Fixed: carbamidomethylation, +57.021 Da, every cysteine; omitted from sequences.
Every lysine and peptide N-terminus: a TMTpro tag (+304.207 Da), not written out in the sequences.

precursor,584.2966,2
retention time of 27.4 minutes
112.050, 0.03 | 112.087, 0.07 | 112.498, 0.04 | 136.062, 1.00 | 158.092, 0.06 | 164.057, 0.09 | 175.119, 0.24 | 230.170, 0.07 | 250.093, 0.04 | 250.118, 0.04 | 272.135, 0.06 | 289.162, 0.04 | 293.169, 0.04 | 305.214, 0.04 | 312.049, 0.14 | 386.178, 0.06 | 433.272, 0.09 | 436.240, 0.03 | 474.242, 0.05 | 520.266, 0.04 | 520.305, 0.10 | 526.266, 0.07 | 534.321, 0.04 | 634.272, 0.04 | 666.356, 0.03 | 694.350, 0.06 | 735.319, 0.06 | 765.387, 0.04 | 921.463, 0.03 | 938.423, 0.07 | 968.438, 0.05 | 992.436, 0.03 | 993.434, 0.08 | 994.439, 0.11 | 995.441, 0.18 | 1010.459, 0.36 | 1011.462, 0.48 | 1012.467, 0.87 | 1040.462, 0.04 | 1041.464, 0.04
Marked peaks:
imm(R-NH3): 112.09
y1-NH3: 158.09
y1: 175.12
y2-NH3: 272.14
y2: 289.16
tag ion: 305.21
y3-NH3: 386.18
b1: 433.27
y4: 474.24
b2: 534.32
y5: 634.27
a3: 666.36
b3: 694.35
y6: 735.32
b4: 765.39
Candidate: QTCANNR (secure)
Modifications: only the fixed ones | Monoisotopic mass: 1166.5787 Da | Precursor mass error: -0.0 ppm | Share of listed intensity explained: 19% | Source protein: Nidogen-1 (NID1, P14543) | Measured neutral mass: 1166.579 Da | Order taken from the database: none

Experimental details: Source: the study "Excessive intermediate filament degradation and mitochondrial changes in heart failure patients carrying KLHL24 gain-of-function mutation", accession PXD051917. This one is from Homo sapiens. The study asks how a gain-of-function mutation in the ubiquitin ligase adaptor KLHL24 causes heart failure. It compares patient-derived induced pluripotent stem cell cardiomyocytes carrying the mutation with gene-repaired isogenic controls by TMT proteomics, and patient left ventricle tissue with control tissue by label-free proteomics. Proteins were subjected to digestion with trypsin. Fragmentation was carried out by HCD, with Orbitrap Exploris 480 as the instrument.